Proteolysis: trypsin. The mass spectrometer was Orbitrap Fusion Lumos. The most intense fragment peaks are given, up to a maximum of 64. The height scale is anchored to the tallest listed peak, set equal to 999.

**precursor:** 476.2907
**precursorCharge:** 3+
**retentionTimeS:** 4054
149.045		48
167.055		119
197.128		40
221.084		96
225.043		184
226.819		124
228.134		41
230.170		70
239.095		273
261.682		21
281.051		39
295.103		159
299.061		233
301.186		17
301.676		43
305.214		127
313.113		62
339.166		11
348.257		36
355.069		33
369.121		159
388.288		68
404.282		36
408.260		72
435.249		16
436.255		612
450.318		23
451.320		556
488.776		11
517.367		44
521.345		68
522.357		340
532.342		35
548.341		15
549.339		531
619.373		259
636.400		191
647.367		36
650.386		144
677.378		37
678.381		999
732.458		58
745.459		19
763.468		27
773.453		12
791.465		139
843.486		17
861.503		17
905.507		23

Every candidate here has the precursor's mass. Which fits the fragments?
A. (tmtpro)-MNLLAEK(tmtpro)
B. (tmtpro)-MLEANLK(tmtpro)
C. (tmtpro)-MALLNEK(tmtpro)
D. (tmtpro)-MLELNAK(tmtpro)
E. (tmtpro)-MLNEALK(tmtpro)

Best fit: D

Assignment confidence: 99%
What each peak is:
* 678.381 = b3
* 436.255 = b1
* 451.320 = y1
* 549.339 = b2
* 522.357 = y2
* 619.373 = y3-NH3
* 636.400 = y3
* 650.386 = a3
* 791.465 = b4
* 305.214 = tag ion
* 408.260 = a1
* 521.345 = a2
* 732.458 = y4-NH3
* 228.134 = int LN
* 763.468 = a4
* 905.507 = b5
* 261.682 = y2++
* 861.503 = y5-NH3
* 773.453 = b4-H2O